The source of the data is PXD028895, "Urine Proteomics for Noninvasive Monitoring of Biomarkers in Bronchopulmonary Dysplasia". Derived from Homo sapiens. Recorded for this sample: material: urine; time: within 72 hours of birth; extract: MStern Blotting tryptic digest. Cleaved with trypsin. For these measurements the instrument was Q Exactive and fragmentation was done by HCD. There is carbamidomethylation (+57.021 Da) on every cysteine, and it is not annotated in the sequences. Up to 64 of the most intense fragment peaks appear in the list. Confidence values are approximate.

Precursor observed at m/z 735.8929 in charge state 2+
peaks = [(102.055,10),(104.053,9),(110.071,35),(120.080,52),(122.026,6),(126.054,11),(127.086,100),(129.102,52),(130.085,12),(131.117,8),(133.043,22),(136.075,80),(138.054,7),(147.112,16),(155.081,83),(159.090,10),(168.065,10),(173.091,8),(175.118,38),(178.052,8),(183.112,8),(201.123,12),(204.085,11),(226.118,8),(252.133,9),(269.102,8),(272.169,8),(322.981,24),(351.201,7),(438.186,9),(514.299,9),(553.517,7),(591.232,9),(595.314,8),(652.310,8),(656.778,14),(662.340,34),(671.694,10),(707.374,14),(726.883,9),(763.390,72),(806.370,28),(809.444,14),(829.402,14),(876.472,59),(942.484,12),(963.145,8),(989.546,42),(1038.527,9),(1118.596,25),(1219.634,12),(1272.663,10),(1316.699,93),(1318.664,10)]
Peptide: GPPTELITSEVTAR, probability 0.99
Modified residues: none; Molecular formula: C63H107N17O23; Precursor error: -0.9 ppm; Matched intensity: 53%; Cleavages seen: 9 of 13; Species: Homo sapiens; Observed mass: 1469.771 Da; Specificity: one end was not made by the enzyme
Peaks accounted for:
102.055,E immonium
127.086,a2
155.081,b2
173.091,internal TA
175.118,y1
183.112,internal VT-H2O
201.123,internal VT
252.133,b3
662.340,y6
707.374,y13++
726.883,precursor-H2O++
763.390,y7
809.444,b8
876.472,y8
989.546,y9
1118.596,y10
1219.634,y11
1316.699,y12